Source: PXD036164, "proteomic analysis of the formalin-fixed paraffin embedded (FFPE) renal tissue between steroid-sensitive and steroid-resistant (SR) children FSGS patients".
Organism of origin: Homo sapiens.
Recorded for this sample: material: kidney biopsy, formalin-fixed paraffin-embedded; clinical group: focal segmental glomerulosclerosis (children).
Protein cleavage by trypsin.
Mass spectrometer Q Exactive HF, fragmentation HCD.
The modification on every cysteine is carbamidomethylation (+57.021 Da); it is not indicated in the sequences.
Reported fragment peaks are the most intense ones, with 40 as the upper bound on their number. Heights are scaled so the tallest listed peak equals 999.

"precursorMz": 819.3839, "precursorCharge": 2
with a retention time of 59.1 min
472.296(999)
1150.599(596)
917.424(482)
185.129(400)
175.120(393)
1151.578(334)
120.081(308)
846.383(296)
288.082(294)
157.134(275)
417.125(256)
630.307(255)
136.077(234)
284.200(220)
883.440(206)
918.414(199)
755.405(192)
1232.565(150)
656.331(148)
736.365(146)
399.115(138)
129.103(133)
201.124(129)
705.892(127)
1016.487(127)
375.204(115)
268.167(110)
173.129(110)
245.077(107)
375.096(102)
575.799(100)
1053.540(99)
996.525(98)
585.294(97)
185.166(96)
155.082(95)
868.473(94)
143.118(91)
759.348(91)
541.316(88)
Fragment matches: y1 +R = 175.120, y3 +AE = 375.204, y6 +FVD = 736.365, y7 +F = 883.440, y8 +L = 996.525, y9 +G = 1053.540, y10 +P = 1150.599, y10²⁺ = 575.799, b3 +[Formyl]-SGD = 288.082, b4 +E = 417.125, b4-H2O = 399.115, int. PGL = 268.167, immonium F = 120.081
Candidate: [Formyl]-SGDEAPGLFFVDAER
Match probability: 0.65
Also possible: S[Formyl]GDEAPGLFFVDAER [0.10]; none of these [0.25]
Neutral mass: 1636.753 Da